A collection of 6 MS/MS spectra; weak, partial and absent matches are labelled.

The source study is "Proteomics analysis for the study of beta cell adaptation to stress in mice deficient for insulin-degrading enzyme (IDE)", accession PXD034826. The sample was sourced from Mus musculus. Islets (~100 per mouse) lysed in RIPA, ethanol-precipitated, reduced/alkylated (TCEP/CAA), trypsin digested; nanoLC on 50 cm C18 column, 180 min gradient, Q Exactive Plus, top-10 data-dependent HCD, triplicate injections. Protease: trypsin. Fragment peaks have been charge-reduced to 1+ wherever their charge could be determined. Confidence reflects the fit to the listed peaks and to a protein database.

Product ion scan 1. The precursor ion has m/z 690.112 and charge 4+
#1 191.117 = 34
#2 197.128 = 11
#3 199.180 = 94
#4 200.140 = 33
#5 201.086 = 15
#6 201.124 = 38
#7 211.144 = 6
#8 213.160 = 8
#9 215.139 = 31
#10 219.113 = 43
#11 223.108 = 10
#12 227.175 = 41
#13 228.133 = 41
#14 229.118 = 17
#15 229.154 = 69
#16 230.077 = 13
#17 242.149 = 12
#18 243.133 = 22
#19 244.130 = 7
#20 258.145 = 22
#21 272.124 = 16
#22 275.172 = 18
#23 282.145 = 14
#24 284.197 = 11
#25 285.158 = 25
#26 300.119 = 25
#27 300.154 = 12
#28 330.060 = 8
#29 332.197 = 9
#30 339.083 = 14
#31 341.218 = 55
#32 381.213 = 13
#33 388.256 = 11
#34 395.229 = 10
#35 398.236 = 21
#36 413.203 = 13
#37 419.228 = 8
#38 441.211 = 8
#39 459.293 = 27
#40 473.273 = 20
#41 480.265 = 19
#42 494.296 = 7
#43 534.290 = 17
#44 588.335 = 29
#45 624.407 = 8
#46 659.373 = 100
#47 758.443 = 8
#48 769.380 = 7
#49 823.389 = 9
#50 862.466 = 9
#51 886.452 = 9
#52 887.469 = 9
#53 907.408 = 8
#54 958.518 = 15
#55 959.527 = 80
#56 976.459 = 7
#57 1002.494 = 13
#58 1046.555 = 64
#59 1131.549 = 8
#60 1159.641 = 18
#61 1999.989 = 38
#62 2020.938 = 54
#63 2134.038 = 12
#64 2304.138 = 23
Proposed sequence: LLNLGLITESQAHTLEDEVAEALQK with a sodium ion in place of a proton (+21.982 Da) (unlocalised)
Assignment confidence: 90%
Source protein: Secretogranin-3 (Scg3, P47867)
Peak assignments:
ion	m/z
a2	199.180
b2	227.175
y2-NH3	258.145
int AEA	272.124
y2	275.172
int EVA-H2O	282.145
int LGL	284.197
int NLG	285.158
int EVA	300.154
b3	341.218
y3	388.256
y4	459.293
b5-NH3	494.296
y5	588.335
b6	624.407
y6	659.373
y7	758.443
y10	1131.549
b18	1999.989
y18	2020.938
y19	2134.038
y21	2304.138

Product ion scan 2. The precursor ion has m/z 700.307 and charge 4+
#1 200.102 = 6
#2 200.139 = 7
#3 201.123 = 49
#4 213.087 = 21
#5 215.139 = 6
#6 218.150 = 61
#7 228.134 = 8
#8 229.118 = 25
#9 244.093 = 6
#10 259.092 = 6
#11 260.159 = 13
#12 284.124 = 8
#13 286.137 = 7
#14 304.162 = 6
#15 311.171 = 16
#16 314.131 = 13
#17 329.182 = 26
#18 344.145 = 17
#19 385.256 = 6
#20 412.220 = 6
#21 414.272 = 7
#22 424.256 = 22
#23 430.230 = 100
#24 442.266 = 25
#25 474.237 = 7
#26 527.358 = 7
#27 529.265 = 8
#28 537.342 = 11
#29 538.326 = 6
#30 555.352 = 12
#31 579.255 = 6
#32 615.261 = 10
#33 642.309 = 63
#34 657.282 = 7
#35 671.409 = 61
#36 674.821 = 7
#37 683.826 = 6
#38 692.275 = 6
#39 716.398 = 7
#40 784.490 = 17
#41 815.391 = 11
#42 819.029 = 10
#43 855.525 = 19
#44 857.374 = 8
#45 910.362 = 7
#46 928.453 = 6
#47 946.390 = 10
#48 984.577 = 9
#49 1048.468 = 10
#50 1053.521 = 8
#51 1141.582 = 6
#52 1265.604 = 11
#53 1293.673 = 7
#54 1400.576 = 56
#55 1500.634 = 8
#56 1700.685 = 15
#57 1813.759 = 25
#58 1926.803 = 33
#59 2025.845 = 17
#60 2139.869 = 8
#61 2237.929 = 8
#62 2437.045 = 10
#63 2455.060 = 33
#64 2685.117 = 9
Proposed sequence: IDDPTDSKPEDWDKPEHIPDPDAK plus a calcium ion in place of two protons (+37.947 Da), site not determined
Assignment confidence: 40%
Other candidates: none of these (60%)
Peak assignments:
ion	m/z
y2-H2O	200.139
a2	201.123
int DP	213.087
y2	218.150
b2	229.118
int PDA	284.124
b3	344.145
y4-H2O	412.220
y4	430.230
int PTDSK	529.265
y6	642.309
y21^3	819.029
y22^3	857.374
y16	1926.803
b18-NH3	2139.869
y21-H2O	2437.045
y21	2455.060
y23	2685.117

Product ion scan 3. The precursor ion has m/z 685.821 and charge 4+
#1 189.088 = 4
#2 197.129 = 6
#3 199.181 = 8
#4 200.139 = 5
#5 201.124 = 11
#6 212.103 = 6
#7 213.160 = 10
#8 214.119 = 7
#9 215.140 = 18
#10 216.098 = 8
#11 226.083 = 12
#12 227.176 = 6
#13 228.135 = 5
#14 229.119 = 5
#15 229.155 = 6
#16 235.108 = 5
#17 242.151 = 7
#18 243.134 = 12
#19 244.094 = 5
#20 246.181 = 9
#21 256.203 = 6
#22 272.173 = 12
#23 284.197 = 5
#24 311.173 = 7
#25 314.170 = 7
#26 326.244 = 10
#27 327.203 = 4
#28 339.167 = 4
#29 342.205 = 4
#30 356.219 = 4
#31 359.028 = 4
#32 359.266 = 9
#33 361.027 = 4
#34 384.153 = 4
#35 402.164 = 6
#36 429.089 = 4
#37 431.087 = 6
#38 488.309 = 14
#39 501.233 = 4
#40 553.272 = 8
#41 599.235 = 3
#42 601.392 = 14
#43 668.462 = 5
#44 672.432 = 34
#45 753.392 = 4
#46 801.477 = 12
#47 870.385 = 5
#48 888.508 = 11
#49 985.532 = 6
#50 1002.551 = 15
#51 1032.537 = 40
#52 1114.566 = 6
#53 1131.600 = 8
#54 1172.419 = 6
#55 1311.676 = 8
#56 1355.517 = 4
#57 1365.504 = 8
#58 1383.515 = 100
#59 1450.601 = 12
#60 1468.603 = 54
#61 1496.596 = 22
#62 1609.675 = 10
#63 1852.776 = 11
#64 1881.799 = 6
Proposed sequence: DATNVGDEGGFAPNILENSEALELVK and a calcium ion in place of two protons (+37.947 Da), position not fixed by the fragments
Assignment confidence: 90%
Source protein: Gamma-enolase (Eno2, P17183)
Peak assignments:
ion	m/z
int IL-CO	199.181
int NI-CO	200.139
int PN	212.103
int LV	213.160
int NV	214.119
int LE-CO	215.140
int TN	216.098
int EN-H2O	226.083
int IL	227.176
int NI	228.135
y2-NH3	229.155
int LE	243.134
int EN	244.094
y2	246.181
int EAL	314.170
int ELV	342.205
int ILE	356.219
y3	359.266
b4-H2O	384.153
b4	402.164
y4	488.309
b5	501.233
y5	601.392
y6	672.432
y7	801.477
y8	888.508
y9-NH3	985.532
y9	1002.551
y10-NH3	1114.566
y10	1131.600
b12	1172.419
a14	1355.517
b14-H2O	1365.504
b14	1383.515
a15	1468.603
b15	1496.596
b16	1609.675
b18	1852.776

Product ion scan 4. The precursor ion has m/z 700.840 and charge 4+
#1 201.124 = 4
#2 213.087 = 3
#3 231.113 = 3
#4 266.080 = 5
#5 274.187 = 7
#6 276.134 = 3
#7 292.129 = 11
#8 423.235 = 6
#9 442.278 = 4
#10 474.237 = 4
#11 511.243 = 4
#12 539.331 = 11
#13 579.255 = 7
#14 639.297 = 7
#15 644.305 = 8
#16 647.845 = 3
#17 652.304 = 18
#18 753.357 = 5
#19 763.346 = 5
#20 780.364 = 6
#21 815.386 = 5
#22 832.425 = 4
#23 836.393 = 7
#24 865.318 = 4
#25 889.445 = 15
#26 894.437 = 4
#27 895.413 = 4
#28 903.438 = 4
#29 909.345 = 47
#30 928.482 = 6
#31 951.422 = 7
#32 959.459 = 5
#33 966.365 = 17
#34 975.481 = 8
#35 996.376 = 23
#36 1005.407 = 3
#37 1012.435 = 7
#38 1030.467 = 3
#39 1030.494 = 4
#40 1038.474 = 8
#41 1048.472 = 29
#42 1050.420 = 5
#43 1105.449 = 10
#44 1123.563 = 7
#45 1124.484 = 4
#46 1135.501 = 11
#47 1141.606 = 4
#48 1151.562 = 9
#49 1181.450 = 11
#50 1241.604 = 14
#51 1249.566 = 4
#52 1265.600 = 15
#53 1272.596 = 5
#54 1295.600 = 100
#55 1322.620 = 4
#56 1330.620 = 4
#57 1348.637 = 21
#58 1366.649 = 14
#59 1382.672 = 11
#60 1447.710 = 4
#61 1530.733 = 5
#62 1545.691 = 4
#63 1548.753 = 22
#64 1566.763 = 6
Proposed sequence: TNHIGH[Carbamidomethyl]TGYLNTVTVSPDGSLC[Carbamidomethyl]ASGGK
Assignment confidence: 15%
Other candidates: TNH[Carbamidomethyl]IGHTGYLNTVTVSPDGSLC[Carbamidomethyl]ASGGK (15%); [Carbamidomethyl]-TNHIGHTGYLNTVTVSPDGSLC[Carbamidomethyl]ASGGK (5%); none of these (65%)
Peak assignments, assuming the first:
ion	m/z
y6	579.255
y9	836.393
y10	951.422
y11-H2O	1030.467
b9	1038.474
y11	1048.472
a10	1123.563
y12	1135.501
b10	1151.562
b11	1265.600
b12-H2O	1348.637
b12	1366.649
b13-H2O	1447.710
b14-H2O	1548.753
b14	1566.763

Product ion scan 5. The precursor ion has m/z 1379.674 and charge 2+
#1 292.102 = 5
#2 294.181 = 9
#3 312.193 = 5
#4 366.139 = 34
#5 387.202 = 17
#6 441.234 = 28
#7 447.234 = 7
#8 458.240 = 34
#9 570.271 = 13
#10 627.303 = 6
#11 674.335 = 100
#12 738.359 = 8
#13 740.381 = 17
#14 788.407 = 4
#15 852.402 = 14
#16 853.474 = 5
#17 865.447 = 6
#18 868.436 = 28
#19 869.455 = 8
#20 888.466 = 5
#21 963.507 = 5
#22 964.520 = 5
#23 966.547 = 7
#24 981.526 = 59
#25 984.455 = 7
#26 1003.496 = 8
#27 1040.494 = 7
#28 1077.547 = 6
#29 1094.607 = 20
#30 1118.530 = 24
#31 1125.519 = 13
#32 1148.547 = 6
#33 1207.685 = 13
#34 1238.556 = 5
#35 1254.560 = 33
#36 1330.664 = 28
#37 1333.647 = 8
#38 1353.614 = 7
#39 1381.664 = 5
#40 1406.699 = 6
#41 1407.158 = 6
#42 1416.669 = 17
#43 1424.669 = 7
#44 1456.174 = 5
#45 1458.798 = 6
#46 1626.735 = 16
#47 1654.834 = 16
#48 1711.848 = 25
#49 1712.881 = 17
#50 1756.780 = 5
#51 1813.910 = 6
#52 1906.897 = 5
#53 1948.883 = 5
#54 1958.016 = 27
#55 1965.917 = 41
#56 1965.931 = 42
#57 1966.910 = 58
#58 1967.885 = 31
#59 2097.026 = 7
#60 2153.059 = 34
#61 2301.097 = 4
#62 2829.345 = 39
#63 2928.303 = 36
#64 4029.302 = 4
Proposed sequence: SIWAFGPDATGPN[Deamidated]ILVDDTLPSEVDK
Assignment confidence: 65%
Other candidates: none of these (35%)
Peak assignments:
ion	m/z
int TLP-H2O	294.181
int TLP	312.193
b3	387.202
b4	458.240
y6	674.335
y8	888.466
y9	1003.496
y20-NH3^2	1040.494
y10	1118.530
y12	1330.664
y16	1712.881
y17	1813.910
y20	2097.026
y22	2301.097

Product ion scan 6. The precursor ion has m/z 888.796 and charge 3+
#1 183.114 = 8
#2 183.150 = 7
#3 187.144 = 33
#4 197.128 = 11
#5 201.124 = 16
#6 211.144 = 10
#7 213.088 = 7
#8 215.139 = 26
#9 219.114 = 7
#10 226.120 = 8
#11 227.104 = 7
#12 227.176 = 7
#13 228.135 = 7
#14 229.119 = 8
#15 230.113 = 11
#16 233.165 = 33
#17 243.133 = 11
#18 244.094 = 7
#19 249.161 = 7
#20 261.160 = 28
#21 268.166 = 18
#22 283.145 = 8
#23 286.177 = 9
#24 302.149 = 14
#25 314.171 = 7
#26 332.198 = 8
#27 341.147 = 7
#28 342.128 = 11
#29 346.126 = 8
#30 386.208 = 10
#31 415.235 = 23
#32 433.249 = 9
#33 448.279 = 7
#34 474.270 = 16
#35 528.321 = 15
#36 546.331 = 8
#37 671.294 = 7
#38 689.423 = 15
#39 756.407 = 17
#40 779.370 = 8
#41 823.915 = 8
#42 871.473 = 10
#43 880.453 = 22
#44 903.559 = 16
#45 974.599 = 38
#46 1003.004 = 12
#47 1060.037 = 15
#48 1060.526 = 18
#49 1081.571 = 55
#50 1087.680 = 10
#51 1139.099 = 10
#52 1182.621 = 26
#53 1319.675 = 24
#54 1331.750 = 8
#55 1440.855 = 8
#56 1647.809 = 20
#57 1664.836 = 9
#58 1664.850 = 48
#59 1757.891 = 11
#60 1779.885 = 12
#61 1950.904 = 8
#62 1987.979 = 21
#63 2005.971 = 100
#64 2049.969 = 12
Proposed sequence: LFATLLPQ[Deamidated]DPTFHTPLDLYAYAR
Assignment confidence: 95%
Molecular formula: C127H186N28O35
Source protein: Galectin-3-binding protein (Lgals3bp, Q07797)
Order not fixed by the main ion series: L1-F2, P7-Q8, P10-F12, P15-D17, L18-R23
Peak assignments:
ion	m/z
int LP-CO	183.150
int TL-CO	187.144
int TL-H2O	197.128
int LD-CO	201.124
int LP	211.144
int DP	213.088
int TL	215.139
int FA	219.114
int PQ[Deamidated]	227.104
int LL	227.176
int LD	229.119
a2	233.165
b2	261.160
int ATL-H2O	268.166
int ATL	286.177
b3	332.198
int PQ[Deamidated]D	342.128
b4-H2O	415.235
b4	433.249
b5-H2O	528.321
b5	546.331
y6	756.407
y14-H2O^2	823.915
y18^2	1060.037
y9	1081.571
y10	1182.621
y11	1319.675
y14-NH3	1647.809
y14	1664.850
y15	1779.885
y17-H2O	1987.979
y17	2005.971